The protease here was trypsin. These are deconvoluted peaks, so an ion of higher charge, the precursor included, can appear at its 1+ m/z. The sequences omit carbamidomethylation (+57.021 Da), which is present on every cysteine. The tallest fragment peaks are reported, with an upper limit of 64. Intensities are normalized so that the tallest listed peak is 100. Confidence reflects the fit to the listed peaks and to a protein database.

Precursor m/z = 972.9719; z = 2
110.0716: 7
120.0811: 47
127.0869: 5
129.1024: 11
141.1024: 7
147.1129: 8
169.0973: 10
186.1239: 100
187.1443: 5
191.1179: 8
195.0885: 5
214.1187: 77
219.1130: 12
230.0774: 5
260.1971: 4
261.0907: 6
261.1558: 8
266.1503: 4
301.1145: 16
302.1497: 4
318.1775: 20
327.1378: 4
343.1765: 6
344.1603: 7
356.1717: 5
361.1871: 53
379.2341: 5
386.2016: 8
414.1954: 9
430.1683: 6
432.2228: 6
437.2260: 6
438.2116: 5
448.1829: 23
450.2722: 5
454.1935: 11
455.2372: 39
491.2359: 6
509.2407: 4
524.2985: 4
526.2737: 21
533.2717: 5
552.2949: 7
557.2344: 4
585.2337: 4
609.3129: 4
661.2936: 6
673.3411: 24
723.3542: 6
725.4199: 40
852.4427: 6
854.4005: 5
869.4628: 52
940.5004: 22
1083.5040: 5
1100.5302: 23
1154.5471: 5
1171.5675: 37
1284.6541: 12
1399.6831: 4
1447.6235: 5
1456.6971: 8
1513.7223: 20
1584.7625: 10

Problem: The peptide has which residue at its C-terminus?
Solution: K (lysine).

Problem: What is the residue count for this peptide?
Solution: Number of residues: 19.

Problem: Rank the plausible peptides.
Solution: NVFAGGDIACAPVFAHGNK, probability 0.99

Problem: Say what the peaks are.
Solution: a2+ at 186.1239 | b2+ at 214.1187 | b3+ at 361.1871 | y8+ at 869.4628 | imm F at 120.0811 | y4+ at 455.2372 | y11+ at 1171.5675 | y6+ at 673.3411 | y10+ at 1100.5302 | y9+ at 940.5004 | y5+ at 526.2737 | y15+ at 1513.7223 | y3+ at 318.1775 | internal-AGGD at 301.1145 | y12+ at 1284.6541 | internal-FA at 219.1130 | y1-H2O+ at 129.1024 | y16+ at 1584.7625 | internal-AP at 169.0973 | y1+ at 147.1129 | internal-FA-CO at 191.1179 | y14+ at 1456.6971 | y2+ at 261.1558 | internal-PVFAH at 552.2949 | imm H at 110.0716 | b3-NH3+ at 344.1603 | internal-AP-CO at 141.1024 | b3-H2O+ at 343.1765 | y4-H2O+ at 437.2260 | b7+ at 661.2936 | b4+ at 432.2228 | y8-NH3+ at 852.4427 | y4-NH3+ at 438.2116 | internal-GGD at 230.0774 | y10-NH3+ at 1083.5040 | internal-HG at 195.0885 | y11-NH3+ at 1154.5471 | internal-FAH at 356.1717 | y13+ at 1399.6831 | internal-PVFAHG at 609.3129